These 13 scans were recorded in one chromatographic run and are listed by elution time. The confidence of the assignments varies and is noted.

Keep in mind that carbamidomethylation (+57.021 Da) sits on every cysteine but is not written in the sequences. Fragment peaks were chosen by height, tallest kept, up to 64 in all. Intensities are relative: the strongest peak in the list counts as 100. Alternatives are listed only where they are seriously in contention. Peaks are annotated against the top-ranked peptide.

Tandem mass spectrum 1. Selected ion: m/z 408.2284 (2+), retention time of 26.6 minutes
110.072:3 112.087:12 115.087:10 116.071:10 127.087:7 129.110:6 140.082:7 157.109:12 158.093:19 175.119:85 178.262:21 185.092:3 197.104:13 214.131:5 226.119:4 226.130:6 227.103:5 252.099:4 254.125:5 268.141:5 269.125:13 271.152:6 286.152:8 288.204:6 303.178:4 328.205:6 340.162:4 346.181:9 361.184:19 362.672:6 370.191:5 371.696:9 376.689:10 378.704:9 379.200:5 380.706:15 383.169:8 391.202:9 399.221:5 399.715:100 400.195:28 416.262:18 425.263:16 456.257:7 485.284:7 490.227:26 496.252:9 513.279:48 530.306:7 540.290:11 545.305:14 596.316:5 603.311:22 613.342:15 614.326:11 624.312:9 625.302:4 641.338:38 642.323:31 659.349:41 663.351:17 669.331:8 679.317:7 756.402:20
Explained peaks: {"immonium R-NH3": 112.087, "y1-H2O": 157.109, "y1-NH3": 158.093, "y1": 175.119, "y3-NH3": 286.152, "y3": 303.178, "b3-NH3": 383.169, "precursor-H2O++": 399.221, "precursor-NH3++": 399.715, "b3": 400.195, "y4": 416.262, "internal ERLG": 456.257, "a4": 485.284, "b4-NH3": 496.252, "b4": 513.279, "a6": 613.342, "b6-NH3": 624.312, "b6": 641.338}
Best match: NERLGAR
Probability correct: 25%
Also possible: GARDLGAR (5%)

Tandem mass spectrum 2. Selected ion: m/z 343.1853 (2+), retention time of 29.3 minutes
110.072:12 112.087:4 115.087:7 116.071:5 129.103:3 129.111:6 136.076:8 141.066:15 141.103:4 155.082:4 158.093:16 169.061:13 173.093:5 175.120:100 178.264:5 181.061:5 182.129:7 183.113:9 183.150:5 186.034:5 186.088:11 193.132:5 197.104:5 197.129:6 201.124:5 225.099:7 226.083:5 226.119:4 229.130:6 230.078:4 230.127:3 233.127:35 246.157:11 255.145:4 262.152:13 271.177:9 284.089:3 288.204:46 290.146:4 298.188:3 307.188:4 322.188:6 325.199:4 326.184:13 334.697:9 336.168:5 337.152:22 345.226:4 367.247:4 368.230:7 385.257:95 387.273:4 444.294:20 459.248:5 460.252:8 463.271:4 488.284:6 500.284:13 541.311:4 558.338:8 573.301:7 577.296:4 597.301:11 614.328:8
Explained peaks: none
Best match: no confident match

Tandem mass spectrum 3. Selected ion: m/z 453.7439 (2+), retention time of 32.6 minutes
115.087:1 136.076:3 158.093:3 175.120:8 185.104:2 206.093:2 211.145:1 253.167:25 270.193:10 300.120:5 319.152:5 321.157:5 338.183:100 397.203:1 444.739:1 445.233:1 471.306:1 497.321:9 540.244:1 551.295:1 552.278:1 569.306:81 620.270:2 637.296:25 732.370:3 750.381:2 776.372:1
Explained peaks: {"immonium Y": 136.076, "y1-NH3": 158.093, "y1": 175.120, "b2-NH3": 253.167, "b2": 270.193, "internal PSD": 300.120, "y5++": 319.152, "y2-NH3": 321.157, "y2": 338.183, "y6++": 397.203, "precursor-H2O++": 444.739, "precursor-NH3++": 445.233, "y4": 540.244, "b5-H2O": 551.295, "b5-NH3": 552.278, "b5": 569.306, "y5-NH3": 620.270, "y5": 637.296, "b6": 732.370, "y6-NH3": 776.372}
Best match: LRPSDYR
Probability correct: 90%
Bond coverage: 5 of 6; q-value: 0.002; From protein: Acyl-homoserine-lactone synthase (traIa, Q2K2R5); Organism: Rhizobium etli

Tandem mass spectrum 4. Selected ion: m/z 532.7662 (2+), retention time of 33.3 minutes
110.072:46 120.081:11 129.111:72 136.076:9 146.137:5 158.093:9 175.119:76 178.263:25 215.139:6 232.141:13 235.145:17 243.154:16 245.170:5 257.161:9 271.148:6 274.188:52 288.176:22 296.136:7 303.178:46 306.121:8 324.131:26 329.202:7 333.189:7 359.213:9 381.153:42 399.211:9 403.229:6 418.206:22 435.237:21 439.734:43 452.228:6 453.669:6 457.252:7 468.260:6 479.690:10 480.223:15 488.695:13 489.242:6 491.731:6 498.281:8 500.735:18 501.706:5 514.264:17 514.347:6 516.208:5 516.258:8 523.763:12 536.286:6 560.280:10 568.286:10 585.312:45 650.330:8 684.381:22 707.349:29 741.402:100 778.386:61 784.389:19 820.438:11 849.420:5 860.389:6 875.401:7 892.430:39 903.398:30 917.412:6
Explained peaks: none
Best match: unknown

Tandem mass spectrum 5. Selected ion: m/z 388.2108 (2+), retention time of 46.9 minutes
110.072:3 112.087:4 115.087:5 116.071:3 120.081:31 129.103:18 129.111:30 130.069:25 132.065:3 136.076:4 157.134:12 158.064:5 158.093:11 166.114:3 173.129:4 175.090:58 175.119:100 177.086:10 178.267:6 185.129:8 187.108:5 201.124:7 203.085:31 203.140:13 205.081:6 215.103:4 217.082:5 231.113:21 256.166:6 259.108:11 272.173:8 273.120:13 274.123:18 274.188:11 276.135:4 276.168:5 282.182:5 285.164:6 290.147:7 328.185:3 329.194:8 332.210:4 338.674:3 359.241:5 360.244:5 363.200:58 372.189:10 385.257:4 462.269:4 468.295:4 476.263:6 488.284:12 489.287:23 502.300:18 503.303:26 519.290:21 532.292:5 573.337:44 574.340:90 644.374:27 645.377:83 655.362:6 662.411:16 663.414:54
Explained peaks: {"immonium R-NH3": 112.087, "y1-NH3": 158.093, "a2": 175.090, "y1": 175.119, "b2": 203.085, "internal AAI": 256.166, "y2-NH3": 273.120, "b3": 274.123, "y2": 290.147, "internal IVD": 328.185, "y3-NH3": 372.189, "y4": 502.300, "y5": 573.337, "y6": 644.374}
Best match: MAAIVDR
Probability correct: 70%

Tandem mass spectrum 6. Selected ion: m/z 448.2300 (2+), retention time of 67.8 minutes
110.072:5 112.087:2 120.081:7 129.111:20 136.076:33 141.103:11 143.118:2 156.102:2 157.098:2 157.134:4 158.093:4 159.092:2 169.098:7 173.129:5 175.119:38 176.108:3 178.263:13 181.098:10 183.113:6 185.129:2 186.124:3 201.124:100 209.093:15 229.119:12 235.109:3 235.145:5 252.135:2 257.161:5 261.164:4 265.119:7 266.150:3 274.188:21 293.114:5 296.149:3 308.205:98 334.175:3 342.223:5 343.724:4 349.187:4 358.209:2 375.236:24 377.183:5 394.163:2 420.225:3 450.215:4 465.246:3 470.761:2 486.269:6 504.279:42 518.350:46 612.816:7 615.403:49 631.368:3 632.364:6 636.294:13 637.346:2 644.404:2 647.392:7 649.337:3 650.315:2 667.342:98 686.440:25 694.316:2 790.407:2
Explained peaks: {"immonium R-NH3": 112.087, "immonium Y": 136.076, "y1-NH3": 158.093, "y1": 175.119, "a2": 201.124, "b2": 229.119, "y2-NH3": 257.161, "internal YE-CO": 265.119, "y2": 274.188, "internal YE": 293.114, "y5++": 334.175, "y3-NH3": 358.209, "y3": 375.236, "internal YET": 394.163, "y4-H2O": 486.269, "y4": 504.279, "y5-H2O": 649.337, "y5-NH3": 650.315, "y5": 667.342}
Best match: DLYETVR
Probability correct: 90%
Bond coverage: 5 of 6; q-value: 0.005; From protein: Uronate isomerase (uxaC, Q2KE20); Organism: Rhizobium etli

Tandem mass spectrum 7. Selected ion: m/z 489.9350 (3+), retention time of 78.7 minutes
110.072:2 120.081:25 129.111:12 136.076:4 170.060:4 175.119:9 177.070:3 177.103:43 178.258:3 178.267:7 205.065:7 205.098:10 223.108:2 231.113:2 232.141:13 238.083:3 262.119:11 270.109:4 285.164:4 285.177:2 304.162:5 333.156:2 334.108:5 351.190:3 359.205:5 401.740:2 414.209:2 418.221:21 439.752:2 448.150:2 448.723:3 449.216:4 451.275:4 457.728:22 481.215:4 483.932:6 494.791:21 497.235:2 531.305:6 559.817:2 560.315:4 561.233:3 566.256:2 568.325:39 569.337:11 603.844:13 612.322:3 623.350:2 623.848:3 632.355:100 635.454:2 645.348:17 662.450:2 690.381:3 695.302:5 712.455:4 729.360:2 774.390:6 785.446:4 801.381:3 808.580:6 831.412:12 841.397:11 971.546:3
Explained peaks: none
Best match: unassigned

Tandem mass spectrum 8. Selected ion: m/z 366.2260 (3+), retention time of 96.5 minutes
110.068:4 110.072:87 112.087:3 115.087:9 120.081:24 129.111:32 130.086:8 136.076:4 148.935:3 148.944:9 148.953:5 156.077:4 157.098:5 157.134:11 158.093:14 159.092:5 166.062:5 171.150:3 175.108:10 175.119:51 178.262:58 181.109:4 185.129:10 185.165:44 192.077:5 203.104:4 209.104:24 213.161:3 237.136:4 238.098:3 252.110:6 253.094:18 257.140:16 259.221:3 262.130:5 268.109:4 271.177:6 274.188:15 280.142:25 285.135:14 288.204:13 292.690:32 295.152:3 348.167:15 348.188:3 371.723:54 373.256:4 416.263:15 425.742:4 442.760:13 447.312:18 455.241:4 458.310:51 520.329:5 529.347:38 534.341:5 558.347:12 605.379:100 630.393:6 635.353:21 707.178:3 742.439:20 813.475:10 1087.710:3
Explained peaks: {"immonium H": 110.072, "immonium R-NH3": 112.087, "immonium F": 120.081, "internal IA-CO": 157.134, "y1-NH3": 158.093, "y1": 175.119, "internal AH-CO": 181.109, "internal IA": 185.129, "a2": 185.165, "internal AH": 209.104, "b2": 213.161, "internal HF-CO": 257.140, "y2-NH3": 271.177, "internal AAH": 280.142, "internal HF": 285.135, "y2": 288.204, "y6++": 371.723, "y8++": 442.760, "internal HFGL": 455.241, "y4": 458.310, "y5": 605.379, "y6": 742.439, "y7": 813.475}
Best match: VIAAHFGLLR
Probability correct: 98%
Bond coverage: 7 of 9; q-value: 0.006; From protein: Endonuclease/exonuclease/phosphatase protein (RHE_PE00234, Q2K0M5); Organism: Rhizobium etli

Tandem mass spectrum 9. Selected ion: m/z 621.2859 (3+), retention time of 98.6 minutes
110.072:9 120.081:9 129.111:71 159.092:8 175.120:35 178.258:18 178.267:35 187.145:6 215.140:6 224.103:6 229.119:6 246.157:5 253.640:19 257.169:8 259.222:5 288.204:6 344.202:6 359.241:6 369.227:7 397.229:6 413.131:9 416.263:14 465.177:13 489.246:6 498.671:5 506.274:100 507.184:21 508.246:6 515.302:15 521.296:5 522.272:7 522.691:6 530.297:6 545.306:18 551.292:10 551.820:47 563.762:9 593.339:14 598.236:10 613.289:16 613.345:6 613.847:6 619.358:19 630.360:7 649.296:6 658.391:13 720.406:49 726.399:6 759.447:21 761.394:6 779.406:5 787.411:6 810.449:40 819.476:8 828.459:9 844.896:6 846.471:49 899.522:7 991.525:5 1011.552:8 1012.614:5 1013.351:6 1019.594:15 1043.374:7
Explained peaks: none
Best match: unknown

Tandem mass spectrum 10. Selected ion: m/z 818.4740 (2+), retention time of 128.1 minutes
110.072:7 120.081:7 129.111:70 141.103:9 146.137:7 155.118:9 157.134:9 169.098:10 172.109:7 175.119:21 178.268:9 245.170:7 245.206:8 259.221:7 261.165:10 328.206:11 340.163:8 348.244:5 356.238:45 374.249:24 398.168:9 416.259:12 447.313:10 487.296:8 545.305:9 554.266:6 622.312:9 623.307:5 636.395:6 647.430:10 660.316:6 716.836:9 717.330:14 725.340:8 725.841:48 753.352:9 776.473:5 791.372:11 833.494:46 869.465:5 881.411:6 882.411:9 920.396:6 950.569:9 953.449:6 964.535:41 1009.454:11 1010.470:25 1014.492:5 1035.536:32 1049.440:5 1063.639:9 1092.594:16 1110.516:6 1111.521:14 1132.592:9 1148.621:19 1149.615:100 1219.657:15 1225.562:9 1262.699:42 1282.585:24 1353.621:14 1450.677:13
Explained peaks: none
Best match: unassigned

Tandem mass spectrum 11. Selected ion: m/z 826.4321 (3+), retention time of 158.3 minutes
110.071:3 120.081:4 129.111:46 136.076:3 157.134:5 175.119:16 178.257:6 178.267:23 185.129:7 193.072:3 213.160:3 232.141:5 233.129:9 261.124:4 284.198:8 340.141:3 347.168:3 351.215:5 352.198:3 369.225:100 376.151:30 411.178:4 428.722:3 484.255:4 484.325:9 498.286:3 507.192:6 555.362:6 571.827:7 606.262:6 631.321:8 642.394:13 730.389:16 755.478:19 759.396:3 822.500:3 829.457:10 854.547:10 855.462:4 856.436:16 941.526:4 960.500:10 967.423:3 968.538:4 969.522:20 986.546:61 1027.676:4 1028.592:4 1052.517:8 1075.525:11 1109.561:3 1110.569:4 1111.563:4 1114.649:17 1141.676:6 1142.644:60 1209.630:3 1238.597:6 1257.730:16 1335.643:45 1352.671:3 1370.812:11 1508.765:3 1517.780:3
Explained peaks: none
Best match: no peptide assigned

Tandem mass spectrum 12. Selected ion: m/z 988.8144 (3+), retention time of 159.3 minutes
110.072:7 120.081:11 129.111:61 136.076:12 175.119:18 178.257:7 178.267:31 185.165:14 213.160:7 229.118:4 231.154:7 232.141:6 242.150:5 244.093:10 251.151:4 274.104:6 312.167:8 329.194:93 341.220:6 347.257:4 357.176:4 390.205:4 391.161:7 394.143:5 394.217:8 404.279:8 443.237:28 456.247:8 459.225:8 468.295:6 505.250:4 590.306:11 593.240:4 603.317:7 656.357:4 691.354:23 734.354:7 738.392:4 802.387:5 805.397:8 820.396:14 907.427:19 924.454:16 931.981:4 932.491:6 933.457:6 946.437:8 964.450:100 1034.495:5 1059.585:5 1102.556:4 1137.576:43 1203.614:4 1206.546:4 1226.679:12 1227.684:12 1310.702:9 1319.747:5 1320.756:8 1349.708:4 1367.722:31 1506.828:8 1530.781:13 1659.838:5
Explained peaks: none
Best match: no peptide assigned

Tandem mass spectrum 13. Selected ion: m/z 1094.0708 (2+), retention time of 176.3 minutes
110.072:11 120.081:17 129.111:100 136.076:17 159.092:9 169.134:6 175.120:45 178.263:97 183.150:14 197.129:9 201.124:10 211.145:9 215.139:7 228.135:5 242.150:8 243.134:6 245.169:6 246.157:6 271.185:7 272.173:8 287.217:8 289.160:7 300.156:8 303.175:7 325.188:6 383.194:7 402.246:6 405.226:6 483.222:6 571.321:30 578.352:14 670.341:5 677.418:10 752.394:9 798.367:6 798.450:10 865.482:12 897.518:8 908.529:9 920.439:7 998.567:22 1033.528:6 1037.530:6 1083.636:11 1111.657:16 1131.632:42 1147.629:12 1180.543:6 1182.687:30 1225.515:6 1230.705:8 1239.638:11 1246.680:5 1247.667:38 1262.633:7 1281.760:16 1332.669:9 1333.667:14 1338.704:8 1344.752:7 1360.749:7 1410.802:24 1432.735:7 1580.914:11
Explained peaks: {"immonium F": 120.081, "y1": 175.120, "internal GIE": 300.156, "internal NIP": 325.188, "y5": 571.321, "y7": 798.450, "y8": 897.518, "y9": 998.567, "y10": 1111.657, "y11": 1182.687, "y12": 1281.760, "y13": 1410.802, "y15": 1580.914}
Best match: EDGTGFGIEVALTVNIPGLER
Probability correct: 99%
Bond coverage: 10 of 20; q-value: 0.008; From protein: Probable organic hydroperoxide resistance (Osmotically inducible) protein (RHE_CH01174, Q2KB07); Organism: Rhizobium etli

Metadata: The sample originates from Rhizobium etli CFN 42. Comparative proteomics of Rhizobium etli CFN42 grown free-living for 6 h in ammonium-succinate minimal medium versus bacteroids isolated from Phaseolus vulgaris nodules at 18 days post-inoculation. Protein profiles were used to identify condition-specific isoenzymes and to infer transcriptional regulatory networks for each state. Proteins were cut into peptides with trypsin. Acquired on LTQ with HCD.